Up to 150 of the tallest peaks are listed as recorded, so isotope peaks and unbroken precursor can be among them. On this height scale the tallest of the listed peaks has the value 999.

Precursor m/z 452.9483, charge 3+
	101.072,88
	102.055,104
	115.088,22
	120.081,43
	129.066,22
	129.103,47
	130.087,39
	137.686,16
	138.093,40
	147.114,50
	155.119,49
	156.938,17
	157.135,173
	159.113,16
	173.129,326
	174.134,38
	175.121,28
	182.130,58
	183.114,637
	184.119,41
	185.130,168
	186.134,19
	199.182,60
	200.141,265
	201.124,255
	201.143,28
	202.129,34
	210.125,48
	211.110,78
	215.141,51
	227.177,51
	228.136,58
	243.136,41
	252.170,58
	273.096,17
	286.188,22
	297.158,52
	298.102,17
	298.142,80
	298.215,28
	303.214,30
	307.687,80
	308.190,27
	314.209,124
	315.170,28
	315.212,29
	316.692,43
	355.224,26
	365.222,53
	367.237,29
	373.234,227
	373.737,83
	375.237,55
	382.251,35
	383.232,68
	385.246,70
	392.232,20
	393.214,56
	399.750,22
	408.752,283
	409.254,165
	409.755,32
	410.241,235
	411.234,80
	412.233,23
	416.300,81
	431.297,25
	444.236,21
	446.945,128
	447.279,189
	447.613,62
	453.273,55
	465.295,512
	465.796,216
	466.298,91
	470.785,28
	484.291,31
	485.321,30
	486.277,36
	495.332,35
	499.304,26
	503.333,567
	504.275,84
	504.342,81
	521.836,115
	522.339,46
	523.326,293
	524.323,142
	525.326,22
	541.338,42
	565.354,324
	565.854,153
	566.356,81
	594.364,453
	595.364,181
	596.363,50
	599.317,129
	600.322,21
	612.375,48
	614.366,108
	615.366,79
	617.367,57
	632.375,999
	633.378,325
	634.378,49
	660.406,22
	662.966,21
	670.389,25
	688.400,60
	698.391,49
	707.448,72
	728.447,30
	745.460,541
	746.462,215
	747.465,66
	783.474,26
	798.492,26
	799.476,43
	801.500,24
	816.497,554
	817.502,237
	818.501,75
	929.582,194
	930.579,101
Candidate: QVSLLALESIRK (99%)
Elemental formula: C60H109N17O18 | Precursor error: +6.9 ppm | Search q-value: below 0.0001 | Protein: Mosc domain protein (DEACI_0604, A0A8S0VWD2) | Protein positions: 44-55 | Protein's organism: Acididesulfobacillus acetoxydans | Order taken from the database: Q1-V2
Fragment assignments:
mz,ion
147.114,y(1)
303.214,y(2)
416.300,y(3)
503.333,y(4)
252.170,y(4)^2
632.375,y(5)
316.692,y(5)^2
745.460,y(6)
373.234,y(6)^2
816.497,y(7)
408.752,y(7)^2
929.582,y(8)
465.295,y(8)^2
521.836,y(9)^2
565.354,y(10)^2
228.136,b(2)
315.170,b(3)
541.338,b(5)
612.375,b(6)
129.103,y(1)-H2O
130.087,y(1)-NH3
286.188,y(2)-NH3
485.321,y(4)-H2O
614.366,y(5)-H2O
307.687,y(5)-H2O^2
798.492,y(7)-H2O
799.476,y(7)-NH3
399.750,y(7)-H2O^2
210.125,b(2)-H2O
211.110,b(2)-NH3
297.158,b(3)-H2O
298.142,b(3)-NH3
410.241,b(4)-H2O
523.326,b(5)-H2O
594.364,b(6)-H2O
707.448,b(7)-H2O
101.072,a(1)
200.141,a(2)
446.945,parent-H2O^3
157.135,internal LA-CO
173.129,internal SL-CO
183.114,internal SL-H2O
185.130,internal LA
199.182,internal LL-CO
201.124,internal SL
215.141,internal LE-CO
227.177,internal LL
243.136,internal LE
298.215,internal LLA
314.209,internal SLL
385.246,internal SLLA
102.055,immonium E
174.134,internal SL-CO+i
184.119,internal SL-H2O+i
186.134,internal LA+i
201.143,a(2)+i
202.129,internal SL+i
308.190,y(5)-H2O^2+i
315.212,internal SLL+i
373.737,y(6)^2+i
409.254,y(7)^2+i
409.755,y(7)^2+2i
447.279,parent-H2O^3+i
447.613,parent-H2O^3+2i
465.796,y(8)^2+i
466.298,y(8)^2+2i
522.339,y(9)^2+i
565.854,y(10)^2+i
566.356,y(10)^2+2i
595.364,b(6)-H2O+i
596.363,b(6)-H2O+2i
615.366,y(5)-H2O+i
633.378,y(5)+i
634.378,y(5)+2i
746.462,y(6)+i
747.465,y(6)+2i
817.502,y(7)+i
818.501,y(7)+2i
930.579,y(8)+i

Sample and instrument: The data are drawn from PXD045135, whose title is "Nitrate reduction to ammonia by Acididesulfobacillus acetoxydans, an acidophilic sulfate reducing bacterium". The sample is from Acididesulfobacillus acetoxydans. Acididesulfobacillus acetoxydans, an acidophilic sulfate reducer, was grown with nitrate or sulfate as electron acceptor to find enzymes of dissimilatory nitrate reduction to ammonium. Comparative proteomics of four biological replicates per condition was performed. Experimental condition: strain: DSM 29876; material: cells; medium: anoxic basal medium with glycerol and yeast extract; time: mid-exponential phase; treatment: nitrate as electron acceptor (20 mM nitrate). The peptides result from digestion with trypsin. Spectra were recorded on Orbitrap Exploris 480 using HCD fragmentation.